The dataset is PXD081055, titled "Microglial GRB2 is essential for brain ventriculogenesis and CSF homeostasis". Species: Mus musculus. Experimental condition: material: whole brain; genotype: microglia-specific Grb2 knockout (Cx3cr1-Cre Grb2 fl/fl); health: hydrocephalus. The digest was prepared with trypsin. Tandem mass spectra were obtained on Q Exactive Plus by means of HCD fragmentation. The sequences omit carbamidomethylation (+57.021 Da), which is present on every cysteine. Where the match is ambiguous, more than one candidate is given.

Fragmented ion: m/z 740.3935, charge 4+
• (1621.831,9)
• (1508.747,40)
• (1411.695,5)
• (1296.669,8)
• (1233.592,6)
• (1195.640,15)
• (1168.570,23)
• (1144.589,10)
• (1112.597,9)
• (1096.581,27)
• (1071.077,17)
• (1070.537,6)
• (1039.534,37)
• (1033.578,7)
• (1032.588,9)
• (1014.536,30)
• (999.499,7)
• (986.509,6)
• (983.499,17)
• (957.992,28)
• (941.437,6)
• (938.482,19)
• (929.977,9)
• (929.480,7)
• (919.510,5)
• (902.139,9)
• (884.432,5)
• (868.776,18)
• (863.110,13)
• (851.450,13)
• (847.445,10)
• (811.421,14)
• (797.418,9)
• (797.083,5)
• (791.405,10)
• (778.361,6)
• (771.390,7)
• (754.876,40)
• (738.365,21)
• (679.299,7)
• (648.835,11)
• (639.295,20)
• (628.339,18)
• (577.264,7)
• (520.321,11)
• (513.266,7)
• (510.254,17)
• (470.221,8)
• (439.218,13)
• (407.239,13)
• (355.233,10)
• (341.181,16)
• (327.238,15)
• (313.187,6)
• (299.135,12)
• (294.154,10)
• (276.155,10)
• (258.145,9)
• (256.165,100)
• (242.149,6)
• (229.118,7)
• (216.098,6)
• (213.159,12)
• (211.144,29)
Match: AALVGGTTM[Oxidation]IIGHVLPDKETSLVEAYEK (99%)
PTMs: oxidation on M9 | Calculated mass: 2957.5420 Da | Explained intensity: 73% | Bond coverage: 21 of 27 | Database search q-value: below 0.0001 | Protein match: Dihydropyrimidinase-related protein 5 (Dpysl5, Q9EQF6) | Taxon: Mus musculus | Stretches of unproven order: A1-L3, G5-T7, H13-V14, E27-K28
Identified fragments: y2 +EK at 276.155; y3 +Y at 439.218; y4 +A at 510.254; y5 +E at 639.295; y6 +V at 738.365; y7 +L at 851.450; y8 +S at 938.482; y9 +T at 1039.534; y10 +E at 1168.570; y11 +K at 1296.669; y11^2 at 648.835; y12 +D at 1411.695; y13 +P at 1508.747; y13^2 at 754.876; y14 +L at 1621.831; y14^2 at 811.421; y16^2 +HV at 929.480; y17^2 +G at 957.992; y18^2 +I at 1014.536; y19^2 +I at 1071.077; y20^2 +M[Oxidation] at 1144.589; y21^3 +T at 797.083; y24^3 +GGT at 868.776; b3 +AAL at 256.165; b4 +V at 355.233; y2-H2O at 258.145; y20-CH4SO^2 at 1112.597; a4 at 327.238; int(LP) at 211.144; int(LV) at 213.159; int(GGT) at 216.098; int(VE) at 229.118; int(GHV) at 294.154; int(PDK) at 341.181; int(IGHV) at 407.239; int(PDKE) at 470.221; y21^3 iso1 at 797.418; y16^2 iso1 at 929.977